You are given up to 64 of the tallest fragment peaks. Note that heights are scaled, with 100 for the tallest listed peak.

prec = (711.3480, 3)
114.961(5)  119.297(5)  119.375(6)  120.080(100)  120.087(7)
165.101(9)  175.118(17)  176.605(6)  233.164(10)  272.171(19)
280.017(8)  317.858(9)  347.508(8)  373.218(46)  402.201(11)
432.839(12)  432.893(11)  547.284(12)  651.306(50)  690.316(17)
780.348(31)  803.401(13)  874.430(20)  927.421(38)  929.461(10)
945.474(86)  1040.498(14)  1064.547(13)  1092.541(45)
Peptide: RFQEELAAFLFEYDTPR (confidence 0.99)
Modifications: none
Calculated monoisotopic mass: 2131.0375 Da
Intensity explained: 82%
Bond coverage: 11 of 16
Protein match: P2X purinoceptor 1 (P2RX1, P51575)
Position in protein: 4-20
Protein's organism: Homo sapiens
Identified fragments: 120.080: imm. F | 175.118: y1 | 272.171: y2 | 373.218: y3 | 402.201: b6(2+) | 651.306: y5 | 690.316: b5 | 780.348: y6 | 803.401: b6 | 874.430: b7 | 927.421: y7 | 945.474: b8 | 1040.498: y8 | 1064.547: a9 | 1092.541: b9

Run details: Organism: Homo sapiens. Digest: trypsin. Fragmentation = HCD.